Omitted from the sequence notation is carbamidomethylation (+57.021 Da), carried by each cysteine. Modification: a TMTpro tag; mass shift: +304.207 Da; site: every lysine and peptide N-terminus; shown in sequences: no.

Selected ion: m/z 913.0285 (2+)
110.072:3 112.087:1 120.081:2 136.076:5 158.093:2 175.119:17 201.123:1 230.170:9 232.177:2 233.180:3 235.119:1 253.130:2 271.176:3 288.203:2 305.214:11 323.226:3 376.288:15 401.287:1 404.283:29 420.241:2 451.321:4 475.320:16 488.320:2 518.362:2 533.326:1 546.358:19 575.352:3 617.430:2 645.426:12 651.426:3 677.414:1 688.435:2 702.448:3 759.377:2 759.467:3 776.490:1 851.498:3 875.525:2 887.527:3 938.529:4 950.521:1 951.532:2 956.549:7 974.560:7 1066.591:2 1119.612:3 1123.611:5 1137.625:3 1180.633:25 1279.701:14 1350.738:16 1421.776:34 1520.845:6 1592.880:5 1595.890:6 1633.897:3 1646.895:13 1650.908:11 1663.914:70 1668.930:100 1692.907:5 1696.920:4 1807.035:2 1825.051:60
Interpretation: VAAVGGQSYLSSILR, firm
Formula: C75[13C]7H138N20[15N]2O24 | Theoretical neutral mass: 1824.0430 Da | Precursor mass error: -0.3 ppm | Matched intensity: 56% | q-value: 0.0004 | From protein: Phosphofurin acidic cluster sorting protein 1 (PACS1, Q6VY07) | Protein's organism: Homo sapiens | Precursor neutral mass: 1824.042 Da | Residues the ladder does not order: none
Ions assigned:
| m/z | ion |
|---|---|
| 175.119 | y(1) |
| 288.203 | y(2) |
| 401.287 | y(3) |
| 488.320 | y(4) |
| 575.352 | y(5) |
| 688.435 | y(6) |
| 851.498 | y(7) |
| 938.529 | y(8) |
| 1066.591 | y(9) |
| 1123.611 | y(10) |
| 1180.633 | y(11) |
| 1279.701 | y(12) |
| 1350.738 | y(13) |
| 1421.776 | y(14) |
| 404.283 | b(1) |
| 475.320 | b(2) |
| 546.358 | b(3) |
| 645.426 | b(4) |
| 702.448 | b(5) |
| 759.467 | b(6) |
| 887.527 | b(7) |
| 974.560 | b(8) |
| 1137.625 | b(9) |
| 158.093 | y(1)-NH3 |
| 271.176 | y(2)-NH3 |
| 956.549 | b(8)-H2O |
| 1119.612 | b(9)-H2O |
| 376.288 | a(1) |
| 518.362 | a(3) |
| 617.430 | a(4) |
| 1825.051 | p |
| 201.123 | int. LS |
| 112.087 | imm R-NH3 |
| 136.076 | imm Y |
| 305.214 | cleaved tag |

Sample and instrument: Derived from Homo sapiens. Proteolytic enzyme: trypsin. Spectrometer: Q Exactive HF-X. Fragment peaks have been charge-reduced to 1+ wherever their charge could be determined.